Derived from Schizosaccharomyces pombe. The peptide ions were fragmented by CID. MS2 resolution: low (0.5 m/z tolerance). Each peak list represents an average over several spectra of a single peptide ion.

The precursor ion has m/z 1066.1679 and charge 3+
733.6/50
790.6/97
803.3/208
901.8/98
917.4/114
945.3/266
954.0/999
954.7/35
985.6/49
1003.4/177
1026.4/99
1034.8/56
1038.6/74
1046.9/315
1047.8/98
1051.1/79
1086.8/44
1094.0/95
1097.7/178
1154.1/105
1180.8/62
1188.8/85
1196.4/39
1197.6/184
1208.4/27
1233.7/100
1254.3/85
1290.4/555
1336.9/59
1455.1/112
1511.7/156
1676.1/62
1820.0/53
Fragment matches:
- y17^2+, 954.0
- b11, 1290.4
- y18^2+, 1046.9
- y17-H2O^2+ or y17-NH3^2+, 945.3
- b7, 803.3
- y21^2+, 1197.6
- y19^2+, 1097.7
- b9, 1003.4
- y26^2+ or b27^2+, 1511.7
- y7, 917.4
- b26^2+, 1455.1
- y20^2+, 1154.1
- b22^2+, 1233.7
- y16-H2O^2+ or y16-NH3^2+, 901.8
- y22^2+, 1254.3
- y21-H2O^2+, 1188.8
- y16, 1820.0
- y10, 1208.4
Candidate peptides:
1) SSEPEC(cam)ISLTWSPDGQTLFSGWTDNLIR - highly likely, 90%
Modifications: carbamidomethylation on C6; Intensity explained: 79%; Cleavages seen: 11 of 27; Organism: Schizosaccharomyces pombe; Order not shown by the fragments: S1-C6, P13-L18, F19-G21, T23-L26, I27-R28